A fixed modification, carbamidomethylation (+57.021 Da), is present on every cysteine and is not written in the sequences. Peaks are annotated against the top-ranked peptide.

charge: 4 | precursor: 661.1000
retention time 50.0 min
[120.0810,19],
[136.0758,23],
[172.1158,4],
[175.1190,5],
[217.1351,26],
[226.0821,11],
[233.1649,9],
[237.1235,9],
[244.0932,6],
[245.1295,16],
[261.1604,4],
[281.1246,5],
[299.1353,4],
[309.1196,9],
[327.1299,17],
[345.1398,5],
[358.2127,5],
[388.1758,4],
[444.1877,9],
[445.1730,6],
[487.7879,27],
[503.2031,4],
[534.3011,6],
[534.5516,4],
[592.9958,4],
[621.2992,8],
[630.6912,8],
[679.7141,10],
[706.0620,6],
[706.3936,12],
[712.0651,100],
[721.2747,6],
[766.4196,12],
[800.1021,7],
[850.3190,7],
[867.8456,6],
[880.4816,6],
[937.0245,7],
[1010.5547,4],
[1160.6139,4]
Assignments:
- y18(3+), 712.0651
- y8(2+), 487.7879
- PF-CO internal, 217.1351
- imm. Y, 136.0758
- imm. F, 120.0810
- b3-H2O, 327.1299
- PF internal, 245.1295
- y19(3+), 766.4196
- b2-H2O, 226.0821
- y17(3+), 679.7141
- FL-CO internal, 233.1649
- y16(3+), 630.6912
- y16-NH3(2+), 937.0245
- y20(3+), 800.1021
- b2, 244.0932
- y15-NH3(2+), 880.4816
- b3, 345.1398
- y1, 175.1190
- PFL internal, 358.2127
- y15(3+), 592.9958
- FL internal, 261.1604
- y17-NH3(2+), 1010.5547
Candidates:
* ENTYPFLAMIMLKDRRMTVVGR [fairly high, 90%]
Precursor error: +0.2 ppm
Explained intensity: 75%
From protein: FAS-associated factor 2 (FAF2, Q96CS3)
Order taken from the database: E1-N2, A8-D14, R15-G21

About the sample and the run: Sample species: Homo sapiens. The proteins were cleaved with trypsin. MS2 fragmentation method: HCD.